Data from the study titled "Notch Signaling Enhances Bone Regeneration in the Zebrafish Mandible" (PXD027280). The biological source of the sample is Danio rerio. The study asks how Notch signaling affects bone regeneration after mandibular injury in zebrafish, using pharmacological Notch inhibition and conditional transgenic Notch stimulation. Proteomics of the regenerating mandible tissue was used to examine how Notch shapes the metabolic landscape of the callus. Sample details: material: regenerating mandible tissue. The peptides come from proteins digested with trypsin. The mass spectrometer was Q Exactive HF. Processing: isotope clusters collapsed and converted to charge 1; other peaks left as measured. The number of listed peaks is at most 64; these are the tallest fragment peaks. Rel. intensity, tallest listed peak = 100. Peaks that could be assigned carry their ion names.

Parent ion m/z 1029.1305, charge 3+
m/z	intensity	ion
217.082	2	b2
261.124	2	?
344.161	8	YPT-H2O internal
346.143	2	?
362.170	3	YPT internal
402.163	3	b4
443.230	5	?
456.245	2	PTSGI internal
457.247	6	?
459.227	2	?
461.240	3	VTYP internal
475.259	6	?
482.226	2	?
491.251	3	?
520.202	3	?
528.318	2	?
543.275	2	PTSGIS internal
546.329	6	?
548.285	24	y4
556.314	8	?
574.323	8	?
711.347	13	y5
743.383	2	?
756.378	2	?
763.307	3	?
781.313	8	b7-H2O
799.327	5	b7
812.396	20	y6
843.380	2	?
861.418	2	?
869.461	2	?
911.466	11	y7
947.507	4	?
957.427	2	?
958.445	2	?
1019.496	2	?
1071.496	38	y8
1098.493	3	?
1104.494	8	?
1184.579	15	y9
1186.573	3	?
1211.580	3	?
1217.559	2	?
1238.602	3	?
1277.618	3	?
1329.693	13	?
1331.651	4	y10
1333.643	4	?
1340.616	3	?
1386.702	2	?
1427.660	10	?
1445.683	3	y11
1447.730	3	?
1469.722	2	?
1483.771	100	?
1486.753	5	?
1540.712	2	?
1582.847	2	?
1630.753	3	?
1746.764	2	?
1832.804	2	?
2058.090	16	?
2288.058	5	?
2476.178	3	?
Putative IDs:
1) SEGQFSYPTSGISNGQNFIC(cam)VTYPFER 90%
Elemental formula: C137H197N35O45S
Mass error: -7.3 ppm
Cleavages seen: 11 of 26
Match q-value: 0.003
Organism: Danio rerio
Stretches of unproven order: S1-E2, G3-Q4, F5-Y7, P8-Q16, P24-R27